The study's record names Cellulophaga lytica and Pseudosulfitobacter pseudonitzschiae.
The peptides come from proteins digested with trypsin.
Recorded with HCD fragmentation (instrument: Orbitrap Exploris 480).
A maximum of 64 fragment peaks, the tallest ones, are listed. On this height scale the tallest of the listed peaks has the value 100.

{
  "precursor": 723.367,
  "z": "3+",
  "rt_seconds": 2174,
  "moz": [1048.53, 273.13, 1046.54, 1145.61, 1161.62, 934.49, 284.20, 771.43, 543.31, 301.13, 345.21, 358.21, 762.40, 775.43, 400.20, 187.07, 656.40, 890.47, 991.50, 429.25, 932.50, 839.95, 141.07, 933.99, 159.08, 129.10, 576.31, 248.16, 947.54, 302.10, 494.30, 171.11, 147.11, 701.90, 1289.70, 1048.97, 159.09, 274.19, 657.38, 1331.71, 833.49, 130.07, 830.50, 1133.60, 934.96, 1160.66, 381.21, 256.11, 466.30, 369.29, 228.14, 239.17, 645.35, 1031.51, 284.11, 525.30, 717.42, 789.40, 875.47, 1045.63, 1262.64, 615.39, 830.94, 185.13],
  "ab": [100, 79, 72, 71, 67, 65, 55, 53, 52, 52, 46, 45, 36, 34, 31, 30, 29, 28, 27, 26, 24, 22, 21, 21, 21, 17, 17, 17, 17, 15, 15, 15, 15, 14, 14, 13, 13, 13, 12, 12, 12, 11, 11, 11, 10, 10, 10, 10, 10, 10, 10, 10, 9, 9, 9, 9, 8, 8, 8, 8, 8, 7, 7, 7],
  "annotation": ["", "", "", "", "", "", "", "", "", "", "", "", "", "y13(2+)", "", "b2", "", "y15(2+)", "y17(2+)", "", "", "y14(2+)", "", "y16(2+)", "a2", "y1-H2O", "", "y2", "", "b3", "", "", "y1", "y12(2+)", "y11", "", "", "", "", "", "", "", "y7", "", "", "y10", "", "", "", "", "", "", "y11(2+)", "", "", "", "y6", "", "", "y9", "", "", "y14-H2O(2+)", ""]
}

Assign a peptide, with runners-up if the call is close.
ADDSTEFLEDSKINELLTK
P(correct): 90%

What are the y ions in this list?
y1, y2, y6, y7, y9, y10, y11, y12, y13, y14, y15, y16 and y17.

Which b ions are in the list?
b2 and b3.